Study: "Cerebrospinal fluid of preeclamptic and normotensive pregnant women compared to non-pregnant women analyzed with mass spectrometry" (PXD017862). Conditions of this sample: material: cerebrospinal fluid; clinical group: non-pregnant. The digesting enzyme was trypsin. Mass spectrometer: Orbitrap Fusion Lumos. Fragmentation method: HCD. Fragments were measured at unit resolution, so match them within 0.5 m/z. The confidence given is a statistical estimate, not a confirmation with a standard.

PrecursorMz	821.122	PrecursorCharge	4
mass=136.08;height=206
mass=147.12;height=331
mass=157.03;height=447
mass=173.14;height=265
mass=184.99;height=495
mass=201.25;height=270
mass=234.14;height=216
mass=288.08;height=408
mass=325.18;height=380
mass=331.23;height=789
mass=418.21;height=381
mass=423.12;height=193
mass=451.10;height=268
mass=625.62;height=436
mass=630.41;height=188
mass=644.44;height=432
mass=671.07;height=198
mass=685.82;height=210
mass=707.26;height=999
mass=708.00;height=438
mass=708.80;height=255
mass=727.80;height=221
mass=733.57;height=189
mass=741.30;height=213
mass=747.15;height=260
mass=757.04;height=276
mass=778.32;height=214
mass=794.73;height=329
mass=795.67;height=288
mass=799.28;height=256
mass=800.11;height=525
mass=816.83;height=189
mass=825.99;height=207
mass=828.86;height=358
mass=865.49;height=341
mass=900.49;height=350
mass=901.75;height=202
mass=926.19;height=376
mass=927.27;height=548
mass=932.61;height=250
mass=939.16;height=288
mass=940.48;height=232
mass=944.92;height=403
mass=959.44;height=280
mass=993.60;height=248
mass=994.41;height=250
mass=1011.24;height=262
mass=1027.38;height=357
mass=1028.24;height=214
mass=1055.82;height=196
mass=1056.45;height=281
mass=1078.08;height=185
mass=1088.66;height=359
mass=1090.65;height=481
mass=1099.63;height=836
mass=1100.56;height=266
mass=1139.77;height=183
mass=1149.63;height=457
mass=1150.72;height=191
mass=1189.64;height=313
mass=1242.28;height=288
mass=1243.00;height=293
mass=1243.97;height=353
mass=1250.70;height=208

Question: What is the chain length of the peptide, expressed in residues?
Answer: 28 residues long.

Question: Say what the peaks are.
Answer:
  147.12 y1 +K
  234.14 y2 +S
  331.23 y3 +P
  418.21 y4 +S
  940.48 y8
  625.62 y11²⁺ +HTA
  927.27 y16²⁺
  1055.82 y18²⁺ +EE
  1099.63 y19²⁺ +S
  733.57 y19³⁺
  1242.28 y21²⁺ +WV
  184.99 b2 +SP
  288.08 b3 +C
  451.10 b4 +Y
  799.28 b7 +GYQ
  993.60 y9-H2O
  994.41 y9-NH3
  1243.97 b21-H2O²⁺
  157.03 a2
  423.12 a4
  816.83 precursor-H2O⁴⁺
  136.08 immonium Y

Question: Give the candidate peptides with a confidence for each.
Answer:
#1 SPCYGYQWVSEEHEEAHHTAYLVFSPSK (prob. 99%)

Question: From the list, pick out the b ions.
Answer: b2, b3, b4 and b7.

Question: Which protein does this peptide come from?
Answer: Alpha-2-macroglobulin (A2M, P01023), residues 429 to 456.